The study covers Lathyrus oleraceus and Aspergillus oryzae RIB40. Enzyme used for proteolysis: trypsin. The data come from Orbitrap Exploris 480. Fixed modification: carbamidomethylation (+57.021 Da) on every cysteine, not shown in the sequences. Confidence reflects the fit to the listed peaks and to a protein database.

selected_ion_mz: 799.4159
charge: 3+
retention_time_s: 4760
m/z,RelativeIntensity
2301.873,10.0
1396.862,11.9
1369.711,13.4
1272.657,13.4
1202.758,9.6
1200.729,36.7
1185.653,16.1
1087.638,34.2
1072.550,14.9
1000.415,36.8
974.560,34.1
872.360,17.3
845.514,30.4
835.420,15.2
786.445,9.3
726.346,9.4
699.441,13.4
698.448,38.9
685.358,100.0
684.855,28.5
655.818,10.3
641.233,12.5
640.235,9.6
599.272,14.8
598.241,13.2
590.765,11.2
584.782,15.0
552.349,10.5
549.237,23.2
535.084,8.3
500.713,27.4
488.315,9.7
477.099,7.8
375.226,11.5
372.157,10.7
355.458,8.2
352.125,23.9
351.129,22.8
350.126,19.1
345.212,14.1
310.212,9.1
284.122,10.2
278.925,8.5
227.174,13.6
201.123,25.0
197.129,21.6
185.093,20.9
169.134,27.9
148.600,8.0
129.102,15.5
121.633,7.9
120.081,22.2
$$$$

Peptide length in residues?
21 residues in total.

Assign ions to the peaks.
y3 = 375.226; y4 = 488.315; y6 = 698.448; y7 = 845.514; y8 = 974.560; y9 = 1087.638; y10 = 1200.729; y12 = 1396.862; b7++ = 372.157; b8 = 872.360; b9 = 1000.415; b9++ = 500.713; b10++ = 549.237; y1-H2O = 129.102; PVL internal = 310.212; imm F = 120.081

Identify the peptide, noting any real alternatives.
CNKPEGGEQPVLLEFPILLDK
Certainty: 0.90

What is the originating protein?
DNA, SC038 (AO090038000156, Q2U373, Aspergillus oryzae), residues 94 to 114.

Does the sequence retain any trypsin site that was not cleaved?
No, none.

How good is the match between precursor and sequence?
The calculated m/z equals 799.4225; accordingly, the error equals -8.3 ppm.

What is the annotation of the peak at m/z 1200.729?
At m/z 1200.729: y10, corresponding to the last 10 residues (LLEFPILLDK), charge 1+.